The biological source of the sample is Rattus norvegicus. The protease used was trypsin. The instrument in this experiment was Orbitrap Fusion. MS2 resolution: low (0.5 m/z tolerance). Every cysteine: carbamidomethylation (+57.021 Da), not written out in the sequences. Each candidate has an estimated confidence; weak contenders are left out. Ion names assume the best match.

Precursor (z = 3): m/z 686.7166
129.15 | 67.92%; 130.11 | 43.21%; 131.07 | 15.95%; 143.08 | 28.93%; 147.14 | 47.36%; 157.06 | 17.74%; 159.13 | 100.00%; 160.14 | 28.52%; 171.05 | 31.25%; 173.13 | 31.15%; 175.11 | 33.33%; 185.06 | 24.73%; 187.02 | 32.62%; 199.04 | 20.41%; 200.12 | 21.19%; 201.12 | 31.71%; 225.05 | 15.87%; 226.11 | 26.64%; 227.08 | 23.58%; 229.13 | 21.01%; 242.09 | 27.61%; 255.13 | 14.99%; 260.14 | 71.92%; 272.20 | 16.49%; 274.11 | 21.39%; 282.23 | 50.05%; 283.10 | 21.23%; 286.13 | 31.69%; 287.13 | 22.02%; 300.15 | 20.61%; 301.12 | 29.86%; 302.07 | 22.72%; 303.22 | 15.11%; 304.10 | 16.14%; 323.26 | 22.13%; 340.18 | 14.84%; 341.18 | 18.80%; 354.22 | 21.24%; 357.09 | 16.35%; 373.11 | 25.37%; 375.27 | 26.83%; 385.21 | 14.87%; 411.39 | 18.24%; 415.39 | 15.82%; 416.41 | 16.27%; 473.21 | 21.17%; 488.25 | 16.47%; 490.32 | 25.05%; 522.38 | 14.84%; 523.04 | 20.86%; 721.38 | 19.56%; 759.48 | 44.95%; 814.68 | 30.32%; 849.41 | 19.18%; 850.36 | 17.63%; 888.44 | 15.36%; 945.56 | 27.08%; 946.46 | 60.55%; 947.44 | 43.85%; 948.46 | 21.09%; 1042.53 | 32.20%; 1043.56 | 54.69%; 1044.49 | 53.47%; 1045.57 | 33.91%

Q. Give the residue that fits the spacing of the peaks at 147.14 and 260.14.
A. The match is leucine or isoleucine (L/I): gap 113.00, residue mass 113.08.

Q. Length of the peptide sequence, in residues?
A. The peptide has 19 residues.

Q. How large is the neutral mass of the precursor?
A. 2057.128 Da. Working: subtract the proton mass 1.00728 from the m/z, then multiply by 3.

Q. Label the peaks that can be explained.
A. 147.14 is y1, 260.14 is y2, 375.27 is y3, 488.25 is y4, 759.48 is y7, 888.44 is y8, 187.02 is b2, 300.15 is b3, 1042.53 is b10, 129.15 is y1-H2O, 159.13 is a2, 272.20 is a3

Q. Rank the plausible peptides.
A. VSLLQGDLSEKEASLLDLK (99%)

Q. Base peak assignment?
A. Ion a2 is the peak at m/z 159.13: the first 2 residues (VS), charge 1+, minus CO.

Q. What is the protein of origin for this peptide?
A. ELKS/Rab6-interacting/CAST family member 1 (Erc1, Q811U3), residues 633 to 651.